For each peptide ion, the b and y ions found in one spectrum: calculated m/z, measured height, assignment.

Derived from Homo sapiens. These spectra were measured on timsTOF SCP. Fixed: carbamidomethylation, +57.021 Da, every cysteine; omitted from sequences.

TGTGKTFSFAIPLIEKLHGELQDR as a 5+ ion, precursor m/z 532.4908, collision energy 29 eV
317.146	100	b4
531.289	79	y4
660.331	20	y5
669.362	66	y11^2
693.357	69	b7
717.353	31	y6
780.389	93	b8
854.411	59	y7
927.457	82	b9
967.496	62	y8

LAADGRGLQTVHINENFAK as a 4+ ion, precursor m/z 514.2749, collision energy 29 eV
218.150	53	y2
240.134	63	y4^2
365.218	100	y3
418.219	74	y7^2
428.214	32	b5
479.261	33	y4
486.749	37	y8^2
608.304	49	y5
610.331	62	b12^2
650.836	70	y11^2
722.347	8	y6
754.421	70	b8
788.416	57	b15^2
835.431	41	y7
842.450	34	y15^2
882.479	64	b9
954.490	17	b18^2
972.490	15	y8
1219.654	21	b12

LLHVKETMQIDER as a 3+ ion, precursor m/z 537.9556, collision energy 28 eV
304.162	39	y2
364.234	41	b3
411.248	56	b7^2
419.188	34	y3
463.303	32	b4
511.235	35	y8^2
532.273	100	y4
540.797	42	b9^2
575.282	26	y9^2
591.398	59	b5
624.816	57	y10^2
660.331	22	y5
693.346	31	y11^2
749.888	32	y12^2
791.372	32	y6
821.488	17	b7
892.419	28	y7
1021.462	39	y8
1080.587	50	b9
1149.557	13	y9

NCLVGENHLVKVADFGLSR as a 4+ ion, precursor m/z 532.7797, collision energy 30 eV
275.081	97	b2
432.257	91	y4
496.780	86	y9^2
579.325	100	y5
694.352	90	y6
765.389	76	y7
864.457	43	y8